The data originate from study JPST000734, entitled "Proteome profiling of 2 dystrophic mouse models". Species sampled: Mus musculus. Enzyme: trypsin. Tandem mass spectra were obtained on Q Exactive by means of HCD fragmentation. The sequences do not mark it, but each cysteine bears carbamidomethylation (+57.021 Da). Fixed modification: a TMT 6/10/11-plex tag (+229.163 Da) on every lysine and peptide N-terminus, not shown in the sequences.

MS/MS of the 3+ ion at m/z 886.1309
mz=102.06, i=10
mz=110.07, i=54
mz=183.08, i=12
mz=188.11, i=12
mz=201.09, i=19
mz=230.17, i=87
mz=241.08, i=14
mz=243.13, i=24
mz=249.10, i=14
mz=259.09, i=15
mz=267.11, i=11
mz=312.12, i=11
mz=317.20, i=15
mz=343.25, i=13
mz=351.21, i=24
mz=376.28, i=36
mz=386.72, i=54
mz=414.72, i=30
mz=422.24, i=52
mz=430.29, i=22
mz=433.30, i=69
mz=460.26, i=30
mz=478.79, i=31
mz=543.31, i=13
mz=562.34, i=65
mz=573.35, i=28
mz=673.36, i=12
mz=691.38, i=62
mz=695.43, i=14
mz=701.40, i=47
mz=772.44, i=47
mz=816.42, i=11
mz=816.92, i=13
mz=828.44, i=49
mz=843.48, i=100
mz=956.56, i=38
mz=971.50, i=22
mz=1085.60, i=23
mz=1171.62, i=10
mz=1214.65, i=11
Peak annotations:
m/z 376.28: y1+ +K
m/z 433.30: y2+ +G
m/z 562.34: y3+ +E
m/z 691.38: y4+ +E
m/z 828.44: y5+ +H
m/z 414.72: y5++
m/z 971.50: y6+ +E(+14.02)
m/z 1171.62: y8+ +SL
m/z 317.20: b1+ +S
m/z 460.26: b2+ +E(+14.02)
m/z 573.35: b3+ +L
m/z 701.40: b4+ +Q
m/z 772.44: b5+ +A
m/z 843.48: b6+ +A
m/z 956.56: b7+ +L
m/z 1085.60: b8+ +E
m/z 1214.65: b9+ +E
m/z 183.08: EA-H2O internal
m/z 201.09: EA internal
m/z 241.08: EE-H2O internal
m/z 243.13: LE internal
m/z 249.10: HE-H2O internal
m/z 259.09: EE internal
m/z 267.11: HE internal
m/z 102.06: immonium E
m/z 110.07: immonium H
m/z 230.17: whole tag
Putative peptide: SE(+14.02)LQAALEEAEASLE(+14.02)HEEGK - 0.90
Elemental formula: C108[13C]8H188N26[15N]2O42
Matched intensity: 77%
Protein match: Myosin-1 (Myh1, Q5SX40)
Species: Mus musculus
Precursor neutral mass: 2655.371 Da